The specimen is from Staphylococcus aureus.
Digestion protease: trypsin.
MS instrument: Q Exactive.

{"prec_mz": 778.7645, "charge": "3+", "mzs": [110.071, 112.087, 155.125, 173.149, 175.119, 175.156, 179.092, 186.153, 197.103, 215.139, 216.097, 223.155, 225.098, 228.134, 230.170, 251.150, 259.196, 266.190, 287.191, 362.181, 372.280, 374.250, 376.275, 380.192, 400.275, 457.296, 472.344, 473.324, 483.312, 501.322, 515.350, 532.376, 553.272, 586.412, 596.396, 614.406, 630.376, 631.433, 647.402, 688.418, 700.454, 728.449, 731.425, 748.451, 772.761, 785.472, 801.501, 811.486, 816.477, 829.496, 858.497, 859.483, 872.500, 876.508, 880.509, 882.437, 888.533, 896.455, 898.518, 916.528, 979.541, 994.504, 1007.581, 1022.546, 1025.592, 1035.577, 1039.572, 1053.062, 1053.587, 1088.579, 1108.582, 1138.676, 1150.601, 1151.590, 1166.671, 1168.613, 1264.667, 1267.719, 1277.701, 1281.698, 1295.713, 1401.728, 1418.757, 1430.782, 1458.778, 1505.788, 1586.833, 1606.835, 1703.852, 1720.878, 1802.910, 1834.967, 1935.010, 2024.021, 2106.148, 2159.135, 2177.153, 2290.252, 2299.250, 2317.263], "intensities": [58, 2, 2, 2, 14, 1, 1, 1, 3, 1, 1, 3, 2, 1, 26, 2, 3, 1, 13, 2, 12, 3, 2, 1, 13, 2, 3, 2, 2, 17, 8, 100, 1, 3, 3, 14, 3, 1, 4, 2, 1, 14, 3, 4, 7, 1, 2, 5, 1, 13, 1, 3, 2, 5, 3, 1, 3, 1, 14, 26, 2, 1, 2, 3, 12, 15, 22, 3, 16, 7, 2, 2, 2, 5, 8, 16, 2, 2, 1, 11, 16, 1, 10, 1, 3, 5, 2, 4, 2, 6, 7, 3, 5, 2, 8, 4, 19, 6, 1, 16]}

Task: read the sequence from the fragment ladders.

The precursor appears at m/z 778.7645 with charge 3+; its neutral mass is 2333.272 Da.

Take water plus a proton (19.018) as the start and read the y series from the C-terminus:
y1 175.119: +156.101 = R
y2 532.376: +357.257 = K(+229.16)
y3 647.402: +115.026 = D
y4 748.451: +101.049 = T
y5 876.508: +128.057 = Q
y6 1039.572: +163.064 = Y
y7 1168.613: +129.041 = E
y8 1281.698: +113.085 = L/I
y9 1418.757: +137.059 = H
y10 1505.788: +87.031 = S
y11 1606.835: +101.047 = T
y12 1720.878: +114.043 = N
y14 1935.010: +214.132 = a gap, perhaps L/I + T
End of the y ladder to MH+: 399.27 = a gap, perhaps A + V, or G + L/I, after taking off the terminal +229.16

b ions: N-terminus first, starting mass one proton (1.007):
b1 287.191: +286.184 = G with the terminal +229.16
b2 400.275: +113.084 = L/I
b3 501.322: +101.047 = T
b4 614.406: +113.084 = L/I
b5 728.449: +114.043 = N
b6 829.496: +101.047 = T
b7 916.528: +87.032 = S
b8 1053.587: +137.059 = H
b9 1166.671: +113.084 = L/I
b10 1295.713: +129.042 = E
b11 1458.778: +163.065 = Y
b12 1586.833: +128.055 = Q
b14 1802.910: +216.077 = a gap, perhaps D + T, or E + S
Taking water and the last b ion from MH+ leaves 513.36 = a gap, perhaps K(+229.16) + R

So the match is (+229.16)-GITINTSHIEYQTDK(+229.16)R, and its mass works out to 2333.275 Da. The ladders do not distinguish L from I.

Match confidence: almost certain
Peak assignments:
m/z 110.071: immonium H
m/z 112.087: immonium R-NH3
m/z 175.119: y1
m/z 197.103: internal-SH-CO
m/z 215.139: internal-IT
m/z 216.097: internal-NT
m/z 223.155: internal-HI-CO
m/z 225.098: internal-SH
m/z 228.134: internal-IN
m/z 230.170: tag ion
m/z 251.150: internal-HI
m/z 259.196: a1
m/z 287.191: b1
m/z 362.181: internal-HIE-H2O
m/z 372.280: a2
m/z 380.192: internal-HIE
m/z 400.275: b2
m/z 473.324: a3
m/z 483.312: b3-H2O
m/z 501.322: b3
m/z 515.350: y2-NH3
m/z 532.376: y2
m/z 586.412: a4
m/z 596.396: b4-H2O
m/z 614.406: b4
m/z 630.376: y3-NH3
m/z 647.402: y3
m/z 700.454: a5
m/z 728.449: b5
m/z 731.425: y4-NH3
m/z 748.451: y4
m/z 772.761: precursor-H2O 3+
m/z 801.501: a6
m/z 811.486: b6-H2O
m/z 829.496: b6
m/z 858.497: y5-H2O
m/z 859.483: y5-NH3
m/z 876.508: y5
m/z 888.533: a7
m/z 898.518: b7-H2O
m/z 916.528: b7
m/z 1022.546: y6-NH3
m/z 1025.592: a8
m/z 1035.577: b8-H2O
m/z 1039.572: y6
m/z 1053.587: b8
m/z 1138.676: a9
m/z 1150.601: y7-H2O
m/z 1151.590: y7-NH3
m/z 1166.671: b9
m/z 1168.613: y7
m/z 1264.667: y8-NH3
m/z 1267.719: a10
m/z 1277.701: b10-H2O
m/z 1281.698: y8
m/z 1295.713: b10
m/z 1401.728: y9-NH3
m/z 1418.757: y9
m/z 1430.782: a11
m/z 1458.778: b11
m/z 1505.788: y10
m/z 1586.833: b12
m/z 1606.835: y11
m/z 1703.852: y12-NH3
m/z 1720.878: y12
m/z 1802.910: b14
m/z 1935.010: y14